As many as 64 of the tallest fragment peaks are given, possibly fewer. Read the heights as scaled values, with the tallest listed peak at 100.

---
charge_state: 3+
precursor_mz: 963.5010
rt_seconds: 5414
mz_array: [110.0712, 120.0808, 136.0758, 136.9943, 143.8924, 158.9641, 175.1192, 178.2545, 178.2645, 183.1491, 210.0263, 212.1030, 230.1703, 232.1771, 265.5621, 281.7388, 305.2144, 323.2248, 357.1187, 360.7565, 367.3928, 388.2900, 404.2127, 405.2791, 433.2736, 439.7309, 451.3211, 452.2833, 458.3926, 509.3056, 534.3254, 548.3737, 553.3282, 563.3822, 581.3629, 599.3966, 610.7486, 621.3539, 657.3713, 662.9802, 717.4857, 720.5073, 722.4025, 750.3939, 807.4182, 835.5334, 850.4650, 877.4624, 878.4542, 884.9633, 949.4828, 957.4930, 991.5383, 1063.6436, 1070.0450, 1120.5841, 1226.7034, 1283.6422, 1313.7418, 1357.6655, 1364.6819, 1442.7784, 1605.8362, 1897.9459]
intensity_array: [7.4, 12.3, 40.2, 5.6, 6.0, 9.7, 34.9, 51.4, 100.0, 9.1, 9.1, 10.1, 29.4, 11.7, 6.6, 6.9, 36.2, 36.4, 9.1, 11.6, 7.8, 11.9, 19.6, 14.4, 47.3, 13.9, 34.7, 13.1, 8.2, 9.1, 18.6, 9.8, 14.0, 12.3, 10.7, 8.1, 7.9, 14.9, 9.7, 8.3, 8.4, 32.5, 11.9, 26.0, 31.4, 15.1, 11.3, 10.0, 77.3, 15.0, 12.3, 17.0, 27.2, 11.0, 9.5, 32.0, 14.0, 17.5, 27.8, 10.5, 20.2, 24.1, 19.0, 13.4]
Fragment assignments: 175.1192: y1, 720.5073: y3, 360.7565: y3^2+, 835.5334: y4, 1063.6436: y6, 1226.7034: y7, 1313.7418: y8, 657.3713: y8^2+, 1442.7784: y9, 1605.8362: y10, 884.9633: y11^2+, 1897.9459: y12, 949.4828: y12^2+, 1070.0450: y15^2+, 433.2736: b1, 534.3254: b2, 621.3539: b3, 750.3939: b4, 807.4182: b5, 878.4542: b6, 991.5383: b7, 1120.5841: b8, 1283.6422: b9, 405.2791: a1, 722.4025: a4, 850.4650: a6, 957.4930: precursor-18^3+, 136.0758: immonium Y, 305.2144: whole tag
Plausible peptides:
- (tmtpro)-QTSEGAIEYYESYVEDLK(tmtpro)R (99%)
Chemical formula: C116[13C]14H200N26[15N]4O43
Theoretical neutral mass: 2887.4737 Da
Bond coverage: 16 of 18
Observed mass: 2887.481 Da
Order not shown by the fragments: V14-E15, L17-K18

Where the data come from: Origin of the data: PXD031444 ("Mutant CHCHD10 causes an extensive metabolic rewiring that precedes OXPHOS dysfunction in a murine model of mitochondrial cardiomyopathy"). Origin (species): Mus musculus. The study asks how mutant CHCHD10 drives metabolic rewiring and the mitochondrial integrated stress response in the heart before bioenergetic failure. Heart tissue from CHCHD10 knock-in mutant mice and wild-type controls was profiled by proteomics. The digestion used trypsin. Spectra from Orbitrap Fusion Lumos, fragmentation method HCD.